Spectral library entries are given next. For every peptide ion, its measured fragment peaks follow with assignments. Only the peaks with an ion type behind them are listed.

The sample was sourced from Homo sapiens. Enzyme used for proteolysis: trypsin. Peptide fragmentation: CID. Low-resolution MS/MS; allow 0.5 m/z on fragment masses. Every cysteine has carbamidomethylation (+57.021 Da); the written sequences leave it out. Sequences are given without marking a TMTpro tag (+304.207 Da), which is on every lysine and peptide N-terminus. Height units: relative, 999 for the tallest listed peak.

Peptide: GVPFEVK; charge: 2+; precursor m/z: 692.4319
362.33 / 227 = b1,
433.40 / 258 = a2 or y1-H2O,
451.44 / 842 = y1,
452.40 / 165 = y1 iso1,
461.38 / 548 = b2,
550.47 / 186 = y2,
679.53 / 58 = y3,
683.79 / 214 = precursor-H2O(2+),
705.44 / 47 = b4,
816.63 / 54 = b5-H2O,
826.58 / 70 = y4,
834.58 / 133 = b5,
915.58 / 122 = b6-H2O,
923.65 / 999 = y5,
924.69 / 157 = y5 iso1,
933.65 / 289 = b6,
1022.73 / 51 = y6
ID confidence: 0.99

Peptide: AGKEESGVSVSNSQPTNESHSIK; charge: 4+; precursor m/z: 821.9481
451.42 / 485 = y1,
497.91 / 141 = b4(2+),
562.63 / 200 = b5(2+),
564.52 / 355 = y2,
606.18 / 196 = b6(2+),
651.50 / 646 = y3,
652.55 / 166 = y3 iso1,
658.91 / 548 = y9(2+),
684.11 / 522 = b8(2+),
727.61 / 262 = b9(2+),
777.19 / 356 = b10(2+),
788.73 / 170 = y4,
875.65 / 239 = y5,
877.83 / 260 = b12(2+),
921.30 / 162 = b13(2+),
960.36 / 137 = y15(2+),
985.35 / 999 = b14(2+),
1038.42 / 643 = y17(2+),
1081.97 / 120 = y18(2+),
1141.31 / 124 = b17(2+),
1206.08 / 234 = b18(2+),
1249.56 / 133 = b19(2+),
1316.95 / 177 = y9
ID confidence: 0.99

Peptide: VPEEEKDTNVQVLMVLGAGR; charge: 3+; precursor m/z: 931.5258
404.32 / 208 = b1,
718.64 / 158 = b7(2+),
816.51 / 90 = y8,
875.62 / 82 = b10(2+),
915.80 / 125 = y9,
1125.67 / 141 = y11-NH3,
1195.57 / 999 = y19(2+),
1217.34 / 79 = b16(2+),
1357.95 / 89 = y13,
1359.01 / 74 = y13 iso1
ID confidence: 0.99